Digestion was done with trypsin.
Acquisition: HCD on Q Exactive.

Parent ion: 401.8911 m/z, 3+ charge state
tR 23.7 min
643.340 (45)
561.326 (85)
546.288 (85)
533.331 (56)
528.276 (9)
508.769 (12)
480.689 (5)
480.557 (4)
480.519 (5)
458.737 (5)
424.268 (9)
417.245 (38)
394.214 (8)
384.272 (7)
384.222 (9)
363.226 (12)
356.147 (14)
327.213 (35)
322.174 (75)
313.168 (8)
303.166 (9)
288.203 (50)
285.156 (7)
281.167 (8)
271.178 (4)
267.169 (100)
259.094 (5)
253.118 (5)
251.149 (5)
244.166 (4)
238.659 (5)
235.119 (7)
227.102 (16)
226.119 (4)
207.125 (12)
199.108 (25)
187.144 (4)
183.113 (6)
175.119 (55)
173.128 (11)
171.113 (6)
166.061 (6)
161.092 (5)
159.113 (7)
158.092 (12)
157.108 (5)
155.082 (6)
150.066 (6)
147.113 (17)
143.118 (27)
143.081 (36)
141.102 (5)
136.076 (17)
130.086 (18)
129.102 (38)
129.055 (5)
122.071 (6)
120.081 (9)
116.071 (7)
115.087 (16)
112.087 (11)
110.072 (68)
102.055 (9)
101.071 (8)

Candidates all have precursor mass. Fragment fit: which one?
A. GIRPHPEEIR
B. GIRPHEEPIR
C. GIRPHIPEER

It's A: GIRPHPEEIR.

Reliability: secure, 99%
Assigned peaks: 102.055 (imm. E), 110.072 (imm. H), 112.087 (imm. R-NH3), 143.118 (a2), 157.108 (y1-H2O), 158.092 (y1-NH3), 171.113 (b2), 175.119 (y1), 199.108 (int. PE-CO), 207.125 (int. PH-CO), 227.102 (int. PE), 235.119 (int. PH), 259.094 (int. EE), 271.178 (y2-NH3), 281.167 (b5++), 288.203 (y2), 313.168 (y5-H2O++), 322.174 (y5++), 327.213 (b3), 356.147 (int. PEE), 394.214 (b7++), 417.245 (y3), 424.268 (b4), 458.737 (b8++), 508.769 (y8-NH3++), 528.276 (y4-H2O), 533.331 (a5), 546.288 (y4), 561.326 (b5), 643.340 (y5)